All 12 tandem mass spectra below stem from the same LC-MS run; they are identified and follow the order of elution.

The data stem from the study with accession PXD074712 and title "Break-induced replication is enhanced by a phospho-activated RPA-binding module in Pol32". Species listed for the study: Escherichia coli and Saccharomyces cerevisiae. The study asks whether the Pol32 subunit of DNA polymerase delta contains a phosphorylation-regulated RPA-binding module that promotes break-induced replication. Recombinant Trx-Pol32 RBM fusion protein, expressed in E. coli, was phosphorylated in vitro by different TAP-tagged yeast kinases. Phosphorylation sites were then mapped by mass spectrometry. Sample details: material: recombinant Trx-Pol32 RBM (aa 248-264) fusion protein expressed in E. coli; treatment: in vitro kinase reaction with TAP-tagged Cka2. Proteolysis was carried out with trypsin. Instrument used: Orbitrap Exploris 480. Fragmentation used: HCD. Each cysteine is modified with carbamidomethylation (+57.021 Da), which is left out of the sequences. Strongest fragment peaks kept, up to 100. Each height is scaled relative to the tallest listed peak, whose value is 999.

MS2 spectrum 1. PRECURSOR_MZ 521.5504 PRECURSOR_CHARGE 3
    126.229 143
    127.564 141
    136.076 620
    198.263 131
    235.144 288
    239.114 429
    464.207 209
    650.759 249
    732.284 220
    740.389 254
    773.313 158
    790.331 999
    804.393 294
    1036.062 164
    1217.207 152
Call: VYEDEHPNDDSSR
P(correct): 90%
Modifications: none | Error: +0.8 ppm | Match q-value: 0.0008
Fragment ions: 136.076 = imm(Y) | 235.144 = a2+ | 464.207 = y4+ | 650.759 = y11++ | 732.284 = y12++ | 773.313 = b6+ | 790.331 = y7+

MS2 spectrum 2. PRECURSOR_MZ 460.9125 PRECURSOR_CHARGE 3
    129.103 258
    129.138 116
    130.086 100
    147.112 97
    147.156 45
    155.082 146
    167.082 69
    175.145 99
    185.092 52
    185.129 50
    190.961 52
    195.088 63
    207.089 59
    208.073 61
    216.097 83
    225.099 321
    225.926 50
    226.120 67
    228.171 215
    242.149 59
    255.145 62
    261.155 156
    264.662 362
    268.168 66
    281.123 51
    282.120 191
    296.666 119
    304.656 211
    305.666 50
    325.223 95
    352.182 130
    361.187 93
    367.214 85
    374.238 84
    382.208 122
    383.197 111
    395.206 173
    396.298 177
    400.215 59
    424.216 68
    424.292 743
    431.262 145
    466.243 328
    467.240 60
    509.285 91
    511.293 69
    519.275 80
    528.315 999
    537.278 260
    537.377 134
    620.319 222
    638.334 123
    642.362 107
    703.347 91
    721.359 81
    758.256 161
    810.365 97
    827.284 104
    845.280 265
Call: SHGIAATTNPGLNK
P(correct): 99%
Modifications: none | Error: -0.0 ppm | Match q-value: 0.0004
Fragment ions: 129.103 = y1-H2O+ | 130.086 = y1-NH3+ | 147.112 = y1+ | 155.082 = int PG | 185.129 = int IA | 195.088 = int HG | 207.089 = b2-H2O+ | 216.097 = int TN | 225.099 = b2+ | 242.149 = int GIA | 261.155 = y2+ | 264.662 = y5++ | 268.168 = int PGL | 282.120 = b3+ | 361.187 = b8-H2O++ | 374.238 = y3+ | 382.208 = int NPGL | 395.206 = b4+ | 431.262 = y4+ | 466.243 = b5+ | 509.285 = a6+ | 511.293 = y5-NH3+ | 519.275 = b6-H2O+ | 528.315 = y5+ | 537.278 = b6+ | 620.319 = b7-H2O+ | 638.334 = b7+ | 642.362 = y6+ | 721.359 = b8-H2O+

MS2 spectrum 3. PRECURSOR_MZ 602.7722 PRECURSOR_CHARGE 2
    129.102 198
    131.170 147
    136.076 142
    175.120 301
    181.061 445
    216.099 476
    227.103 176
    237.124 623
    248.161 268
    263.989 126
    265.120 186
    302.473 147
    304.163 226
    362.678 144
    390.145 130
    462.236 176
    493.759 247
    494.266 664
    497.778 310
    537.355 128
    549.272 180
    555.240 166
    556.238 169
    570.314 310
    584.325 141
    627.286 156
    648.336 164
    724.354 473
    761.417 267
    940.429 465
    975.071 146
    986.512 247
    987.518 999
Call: TYSEPHWER
P(correct): 95%
Modifications: none | Error: -0.9 ppm | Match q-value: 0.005
Fragment ions: 136.076 = imm(Y) | 175.120 = y1+ | 237.124 = a2+ | 265.120 = b2+ | 304.163 = y2+ | 362.678 = y5++ | 724.354 = y5+ | 940.429 = y7+

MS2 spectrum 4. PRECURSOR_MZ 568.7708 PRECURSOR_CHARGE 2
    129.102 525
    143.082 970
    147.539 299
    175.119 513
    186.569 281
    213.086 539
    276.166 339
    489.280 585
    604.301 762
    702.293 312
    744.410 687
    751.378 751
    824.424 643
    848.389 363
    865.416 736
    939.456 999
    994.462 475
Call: AAENFDNVTR
P(correct): 99%
Modifications: none | Error: +1.1 ppm | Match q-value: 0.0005
Fragment ions: 143.082 = b2+ | 175.119 = y1+ | 276.166 = y2+ | 489.280 = y4+ | 604.301 = y5+ | 751.378 = y6+ | 848.389 = y7-NH3+ | 865.416 = y7+ | 994.462 = y8+

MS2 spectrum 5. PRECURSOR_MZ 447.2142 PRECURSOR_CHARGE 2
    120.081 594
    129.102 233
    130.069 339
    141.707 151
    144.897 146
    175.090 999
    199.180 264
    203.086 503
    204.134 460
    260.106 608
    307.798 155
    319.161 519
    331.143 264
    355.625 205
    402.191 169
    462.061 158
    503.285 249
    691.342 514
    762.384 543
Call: MAGMAIDGK
P(correct): 99%
Modifications: none | Error: -0.9 ppm | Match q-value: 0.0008
Fragment ions: 129.102 = y1-H2O+ | 175.090 = a2+ | 203.086 = b2+ | 204.134 = y2+ | 260.106 = b3+ | 319.161 = y3+ | 331.143 = int AGMA | 503.285 = y5+ | 691.342 = y7+ | 762.384 = y8+

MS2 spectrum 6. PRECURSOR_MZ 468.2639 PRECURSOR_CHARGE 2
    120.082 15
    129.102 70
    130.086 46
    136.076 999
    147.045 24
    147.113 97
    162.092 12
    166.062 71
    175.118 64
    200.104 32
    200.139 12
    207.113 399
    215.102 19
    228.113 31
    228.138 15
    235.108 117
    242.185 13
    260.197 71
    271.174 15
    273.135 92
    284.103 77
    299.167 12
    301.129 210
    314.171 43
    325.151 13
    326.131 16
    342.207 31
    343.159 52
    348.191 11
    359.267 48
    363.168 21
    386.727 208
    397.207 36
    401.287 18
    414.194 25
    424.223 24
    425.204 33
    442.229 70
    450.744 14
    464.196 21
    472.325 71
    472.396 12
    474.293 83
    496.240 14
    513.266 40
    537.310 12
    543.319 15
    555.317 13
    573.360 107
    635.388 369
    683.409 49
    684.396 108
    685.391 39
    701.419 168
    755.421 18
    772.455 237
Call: YAQVDVIK
P(correct): 99%
Modifications: none | Error: +0.9 ppm | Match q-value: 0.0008
Fragment ions: 129.102 = y1-H2O+ | 130.086 = y1-NH3+ | 136.076 = imm(Y) | 147.113 = y1+ | 200.104 = int AQ | 207.113 = a2+ | 215.102 = int VD | 235.108 = b2+ | 242.185 = y2-H2O+ | 260.197 = y2+ | 314.171 = int VDV | 342.207 = y6-H2O++ | 343.159 = int QVD | 359.267 = y3+ | 363.168 = b3+ | 442.229 = int QVDV | 474.293 = y4+ | 573.360 = y5+ | 683.409 = y6-H2O+ | 684.396 = y6-NH3+ | 701.419 = y6+ | 772.455 = y7+

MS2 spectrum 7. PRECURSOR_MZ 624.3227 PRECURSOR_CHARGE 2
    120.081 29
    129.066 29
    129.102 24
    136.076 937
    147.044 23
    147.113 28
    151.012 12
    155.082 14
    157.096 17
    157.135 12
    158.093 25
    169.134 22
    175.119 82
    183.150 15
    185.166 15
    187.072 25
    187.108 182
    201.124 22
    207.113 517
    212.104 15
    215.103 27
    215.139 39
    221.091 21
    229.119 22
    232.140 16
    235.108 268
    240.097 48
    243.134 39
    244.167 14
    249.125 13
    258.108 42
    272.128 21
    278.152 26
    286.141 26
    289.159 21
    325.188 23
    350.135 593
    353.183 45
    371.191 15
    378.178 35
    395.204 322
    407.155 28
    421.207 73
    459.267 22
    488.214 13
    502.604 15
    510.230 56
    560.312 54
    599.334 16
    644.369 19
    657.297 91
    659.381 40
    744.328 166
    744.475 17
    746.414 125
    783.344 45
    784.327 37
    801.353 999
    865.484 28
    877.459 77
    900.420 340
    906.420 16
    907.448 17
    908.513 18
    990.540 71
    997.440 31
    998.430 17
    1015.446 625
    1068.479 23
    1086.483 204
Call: EQLMSVTGINR
P(correct): 90%
Modifications: none | Error: -2.5 ppm | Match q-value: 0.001
Fragment ions: 158.093 = y1-NH3+ | 175.119 = y1+ | 240.097 = b2-H2O+ | 258.108 = b2+ | 289.159 = y2+ | 353.183 = b3-H2O+ | 371.191 = b3+ | 459.267 = y4+ | 560.312 = y5+ | 659.381 = y6+ | 746.414 = y7+ | 877.459 = y8+ | 990.540 = y9+
Apparently also in the isolation window: YADVGSFDYGR, 2+, precursor 625.28. Ions: 232.140 = y2+ | 235.108 = b2+ | 350.135 = b3+ | 395.204 = y3+ | 510.230 = y4+ | 657.297 = y5+ | 744.328 = y6+ | 801.353 = y7+ | 900.420 = y8+ | 1015.446 = y9+ | 1086.483 = y10+

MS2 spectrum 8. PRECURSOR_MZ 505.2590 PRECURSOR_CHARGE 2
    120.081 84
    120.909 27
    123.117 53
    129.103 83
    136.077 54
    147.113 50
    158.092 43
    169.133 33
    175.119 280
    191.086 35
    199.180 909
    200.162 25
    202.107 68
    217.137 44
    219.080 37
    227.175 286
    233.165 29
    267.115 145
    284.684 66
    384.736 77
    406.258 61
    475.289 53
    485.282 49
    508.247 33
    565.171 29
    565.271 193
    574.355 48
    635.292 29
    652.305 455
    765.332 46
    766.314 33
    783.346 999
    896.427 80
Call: LIMSGAFDR
P(correct): 99%
Modifications: none | Error: -2.8 ppm | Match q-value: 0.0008
Fragment ions: 120.081 = imm(F) | 158.092 = y1-NH3+ | 175.119 = y1+ | 191.086 = int MS-CO | 199.180 = a2+ | 219.080 = int MS | 227.175 = b2+ | 508.247 = y4+ | 565.271 = y5+ | 652.305 = y6+ | 765.332 = y7-H2O+ | 766.314 = y7-NH3+ | 783.346 = y7+ | 896.427 = y8+

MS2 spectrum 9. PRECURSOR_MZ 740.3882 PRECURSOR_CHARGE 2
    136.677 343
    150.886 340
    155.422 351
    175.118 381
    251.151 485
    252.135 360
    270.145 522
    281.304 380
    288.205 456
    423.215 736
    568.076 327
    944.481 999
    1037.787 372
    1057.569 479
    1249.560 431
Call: VWHILQGDQDLR
P(correct): 90%
Modifications: none | Error: -0.8 ppm | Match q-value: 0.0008
Fragment ions: 175.118 = y1+ | 251.151 = int HI | 288.205 = y2+ | 423.215 = b3+ | 944.481 = y8+ | 1057.569 = y9+

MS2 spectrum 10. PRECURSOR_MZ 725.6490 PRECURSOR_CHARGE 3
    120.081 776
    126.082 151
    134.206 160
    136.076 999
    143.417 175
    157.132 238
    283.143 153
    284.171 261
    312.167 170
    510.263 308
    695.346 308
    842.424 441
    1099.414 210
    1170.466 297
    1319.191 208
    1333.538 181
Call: GSGEWHGSWDAYFNAPEHK
P(correct): 90%
Modifications: none | Error: +0.4 ppm | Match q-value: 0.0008
Fragment ions: 120.081 = imm(F) | 136.076 = imm(Y) | 284.171 = y2+ | 510.263 = y4+ | 695.346 = y6+ | 842.424 = y7+ | 1099.414 = b10+ | 1170.466 = b11+ | 1333.538 = b12+

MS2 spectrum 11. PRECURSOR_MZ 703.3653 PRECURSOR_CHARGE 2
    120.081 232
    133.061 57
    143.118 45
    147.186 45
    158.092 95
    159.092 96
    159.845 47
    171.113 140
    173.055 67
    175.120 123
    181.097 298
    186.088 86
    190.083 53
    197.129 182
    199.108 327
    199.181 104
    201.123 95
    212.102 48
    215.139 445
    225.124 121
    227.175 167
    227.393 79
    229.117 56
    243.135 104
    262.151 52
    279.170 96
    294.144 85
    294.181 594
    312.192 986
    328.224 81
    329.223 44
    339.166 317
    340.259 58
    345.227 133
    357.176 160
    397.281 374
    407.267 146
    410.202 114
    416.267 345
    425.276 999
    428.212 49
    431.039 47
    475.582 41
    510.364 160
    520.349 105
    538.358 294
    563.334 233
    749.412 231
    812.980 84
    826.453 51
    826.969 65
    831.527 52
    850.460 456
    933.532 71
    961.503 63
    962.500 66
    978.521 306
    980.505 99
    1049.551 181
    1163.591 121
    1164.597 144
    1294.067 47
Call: ELNAQTWFAGLR
P(correct): 99%
Modifications: none | Error: +0.7 ppm | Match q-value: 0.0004
Fragment ions: 120.081 = imm(F) | 158.092 = y1-NH3+ | 159.092 = imm(W) | 175.120 = y1+ | 215.139 = a2+ | 225.124 = b2-H2O+ | 243.135 = b2+ | 339.166 = b3-H2O+ | 345.227 = y3+ | 357.176 = b3+ | 410.202 = b4-H2O+ | 416.267 = y4+ | 428.212 = b4+ | 563.334 = y5+ | 749.412 = y6+ | 850.460 = y7+ | 961.503 = y8-NH3+ | 962.500 = y8-NH3+ iso1 | 978.521 = y8+ | 1049.551 = y9+ | 1163.591 = y10+ | 1164.597 = y10+ iso1

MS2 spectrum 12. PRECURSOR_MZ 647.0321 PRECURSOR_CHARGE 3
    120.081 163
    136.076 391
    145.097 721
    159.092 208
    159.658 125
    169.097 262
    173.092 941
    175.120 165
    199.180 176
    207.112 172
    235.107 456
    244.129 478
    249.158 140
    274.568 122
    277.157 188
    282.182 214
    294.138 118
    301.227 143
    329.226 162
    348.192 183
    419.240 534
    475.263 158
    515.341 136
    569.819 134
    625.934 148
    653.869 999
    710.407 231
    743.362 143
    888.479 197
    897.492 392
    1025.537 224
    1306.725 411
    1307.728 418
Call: TAAYLLPALQHLLDFPR
P(correct): 99%
Modifications: none | Error: +0.9 ppm | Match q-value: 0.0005
Fragment ions: 120.081 = imm(F) | 136.076 = imm(Y) | 145.097 = a2+ | 169.097 = int PA | 173.092 = b2+ | 175.120 = y1+ | 207.112 = int AY-CO | 235.107 = int AY | 244.129 = b3+ | 249.158 = int YL-CO | 277.157 = int YL | 282.182 = int LPA | 348.192 = int AYL | 419.240 = y3+ | 569.819 = y9++ | 653.869 = y11++ | 710.407 = y12++ | 897.492 = y7+ | 1025.537 = y8+ | 1306.725 = y11+ | 1307.728 = y11+ iso1